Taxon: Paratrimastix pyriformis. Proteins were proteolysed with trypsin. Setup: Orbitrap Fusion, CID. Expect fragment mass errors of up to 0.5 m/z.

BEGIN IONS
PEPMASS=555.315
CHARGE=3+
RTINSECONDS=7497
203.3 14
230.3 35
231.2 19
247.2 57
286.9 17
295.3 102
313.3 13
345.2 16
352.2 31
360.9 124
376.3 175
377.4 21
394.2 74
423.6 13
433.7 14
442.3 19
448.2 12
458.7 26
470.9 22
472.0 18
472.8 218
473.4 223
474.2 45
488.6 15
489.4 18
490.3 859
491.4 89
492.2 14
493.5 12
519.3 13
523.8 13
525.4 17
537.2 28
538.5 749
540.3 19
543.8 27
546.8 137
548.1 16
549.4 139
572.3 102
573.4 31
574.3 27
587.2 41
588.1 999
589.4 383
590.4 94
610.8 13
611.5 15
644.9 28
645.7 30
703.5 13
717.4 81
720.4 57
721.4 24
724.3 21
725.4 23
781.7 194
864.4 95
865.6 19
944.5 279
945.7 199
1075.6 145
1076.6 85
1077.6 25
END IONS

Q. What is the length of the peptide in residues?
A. 10 residues in total.

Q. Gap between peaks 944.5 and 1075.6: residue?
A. A gap of 131.1 fits methionine (M), residue mass 131.0.

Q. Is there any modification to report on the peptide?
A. Modified: yes (a TMT 6/10/11-plex tag on the N-terminus and a TMT 6/10/11-plex tag on K10).

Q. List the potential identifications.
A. (tmt)-AFYLGYMVNK(tmt) 99%

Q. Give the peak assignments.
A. 376.3 y1, 490.3 y2, 589.4 y3, 295.3 y3(2+), 720.4 y4, 360.9 y4(2+), 470.9 y6(2+), 724.3 b4, 944.5 b6, 472.8 b6(2+), 1075.6 b7, 538.5 b7(2+), 588.1 b8(2+), 644.9 b9(2+), 549.4 precursor-H2O(3+), 377.4 y1 iso1, 491.4 y2 iso1, 590.4 y3 iso1, 721.4 y4 iso1, 945.7 b6 iso1, 1076.6 b7 iso1

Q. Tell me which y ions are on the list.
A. y1, y2, y3, y4 and y6.

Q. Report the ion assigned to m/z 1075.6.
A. m/z 1075.6, ion b7, the first 7 residues (AFYLGYM), charge 1+.